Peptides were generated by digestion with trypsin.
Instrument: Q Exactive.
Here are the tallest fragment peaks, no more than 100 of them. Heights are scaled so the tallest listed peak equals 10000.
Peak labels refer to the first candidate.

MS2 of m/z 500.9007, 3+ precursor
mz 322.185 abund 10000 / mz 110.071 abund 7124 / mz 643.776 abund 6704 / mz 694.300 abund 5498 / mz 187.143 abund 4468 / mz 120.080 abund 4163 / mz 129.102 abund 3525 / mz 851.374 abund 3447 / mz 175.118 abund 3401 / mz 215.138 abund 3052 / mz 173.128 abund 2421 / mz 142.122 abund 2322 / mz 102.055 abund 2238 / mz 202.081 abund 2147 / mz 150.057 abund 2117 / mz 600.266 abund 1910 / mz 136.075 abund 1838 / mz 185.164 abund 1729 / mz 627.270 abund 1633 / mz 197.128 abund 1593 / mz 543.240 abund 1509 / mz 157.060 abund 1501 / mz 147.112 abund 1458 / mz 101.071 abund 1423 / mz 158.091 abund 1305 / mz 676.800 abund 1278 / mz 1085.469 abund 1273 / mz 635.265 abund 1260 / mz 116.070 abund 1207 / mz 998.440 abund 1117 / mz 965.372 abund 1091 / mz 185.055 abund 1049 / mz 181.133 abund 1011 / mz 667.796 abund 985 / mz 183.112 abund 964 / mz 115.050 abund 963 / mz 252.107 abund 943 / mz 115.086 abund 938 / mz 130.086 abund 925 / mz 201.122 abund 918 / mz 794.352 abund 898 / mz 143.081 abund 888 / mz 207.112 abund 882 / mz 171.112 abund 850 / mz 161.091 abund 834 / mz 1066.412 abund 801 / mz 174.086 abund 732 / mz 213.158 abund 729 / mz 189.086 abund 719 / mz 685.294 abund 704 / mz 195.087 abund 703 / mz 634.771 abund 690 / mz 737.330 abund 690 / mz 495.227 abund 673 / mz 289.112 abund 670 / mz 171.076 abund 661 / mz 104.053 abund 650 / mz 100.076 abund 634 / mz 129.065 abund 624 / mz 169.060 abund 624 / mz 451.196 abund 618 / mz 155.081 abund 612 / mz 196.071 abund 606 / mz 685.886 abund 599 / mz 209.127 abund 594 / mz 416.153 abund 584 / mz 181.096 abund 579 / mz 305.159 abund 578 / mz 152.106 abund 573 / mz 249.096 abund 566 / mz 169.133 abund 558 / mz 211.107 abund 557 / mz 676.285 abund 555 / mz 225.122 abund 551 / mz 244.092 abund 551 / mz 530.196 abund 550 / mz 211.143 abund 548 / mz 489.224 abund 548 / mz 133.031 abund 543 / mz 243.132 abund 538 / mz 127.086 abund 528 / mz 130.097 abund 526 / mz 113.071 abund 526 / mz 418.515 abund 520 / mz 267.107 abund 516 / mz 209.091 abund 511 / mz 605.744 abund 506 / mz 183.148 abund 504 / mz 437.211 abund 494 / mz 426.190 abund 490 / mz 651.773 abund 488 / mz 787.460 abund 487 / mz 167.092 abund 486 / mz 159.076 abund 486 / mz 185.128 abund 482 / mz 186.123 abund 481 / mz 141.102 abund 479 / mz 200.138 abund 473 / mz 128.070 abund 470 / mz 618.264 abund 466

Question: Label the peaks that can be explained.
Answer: y1+ at 175.118 | y2+ at 322.185 | y3+ at 437.211 | y5+ at 737.330 | y6+ at 794.352 | y7+ at 851.374 | y7++ at 426.190 | y8+ at 998.440 | y9+ at 1085.469 | y9++ at 543.240 | y11++ at 643.776 | y12++ at 694.300 | b2+ at 215.138 | y1-NH3+ at 158.091 | y2-NH3+ at 305.159 | y11-H2O++ at 634.771 | y11-NH3++ at 635.265 | y12-H2O++ at 685.294 | b2-H2O+ at 197.128 | a2+ at 187.143 | precursor-NH3+++ at 495.227 | int. GG at 115.050 | int. TS-CO at 161.091 | int. GH-CO at 167.092 | int. TS-H2O at 171.076 | int. SN-CO at 174.086 | int. TS at 189.086 | int. GH at 195.087 | int. SN at 202.081 | int. GGH at 252.107 | int. SNS at 289.112 | int. HYD at 416.153 | immonium H at 110.071 | immonium F at 120.080 | immonium Y at 136.075

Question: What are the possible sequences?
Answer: ITSNSFGGHYDFR
Est. probability: 0.99
Could also be: none in contention

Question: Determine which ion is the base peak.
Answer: It is y2+ at m/z 322.185: the last 2 residues (FR), charge 1+.

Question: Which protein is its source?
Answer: Bm9217 (Bm9217, A0A0K0JYI1), residues 87 to 99.